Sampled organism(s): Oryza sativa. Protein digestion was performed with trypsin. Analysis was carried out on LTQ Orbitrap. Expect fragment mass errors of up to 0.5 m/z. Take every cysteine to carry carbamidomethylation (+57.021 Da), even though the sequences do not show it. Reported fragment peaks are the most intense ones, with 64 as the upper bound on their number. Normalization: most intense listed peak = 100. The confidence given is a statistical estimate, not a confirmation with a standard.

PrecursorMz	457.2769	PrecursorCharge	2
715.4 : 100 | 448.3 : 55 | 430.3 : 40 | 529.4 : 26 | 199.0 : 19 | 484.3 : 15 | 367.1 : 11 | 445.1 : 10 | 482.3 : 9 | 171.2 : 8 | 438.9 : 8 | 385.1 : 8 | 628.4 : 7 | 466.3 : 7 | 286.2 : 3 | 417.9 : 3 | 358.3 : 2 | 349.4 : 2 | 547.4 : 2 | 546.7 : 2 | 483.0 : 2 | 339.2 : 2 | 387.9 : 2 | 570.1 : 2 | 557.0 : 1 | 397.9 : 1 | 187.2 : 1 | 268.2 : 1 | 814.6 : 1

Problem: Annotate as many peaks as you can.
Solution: y4 430.3 | y5 +V 529.4 | y6 +V 628.4 | y7 +S 715.4 | y7^2+ 358.3 | b2 +VV 199.0 | b3 +S 286.2 | b4 +V 385.1 | b5 +V 484.3 | b4-H2O 367.1 | b5-H2O 466.3 | a2 171.2 | precursor-H2O^2+ 448.3

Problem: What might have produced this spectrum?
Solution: VVSVVPASR
Certainty: 0.99
Competing matches: -

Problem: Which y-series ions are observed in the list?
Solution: y4, y5, y6 and y7.

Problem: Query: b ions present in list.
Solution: b2, b3, b4 and b5.

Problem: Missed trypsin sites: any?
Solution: Missed sites: 0.

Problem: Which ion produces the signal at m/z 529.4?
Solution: mz=529.4; ion=y5; description=the last 5 residues (VPASR), charge 1+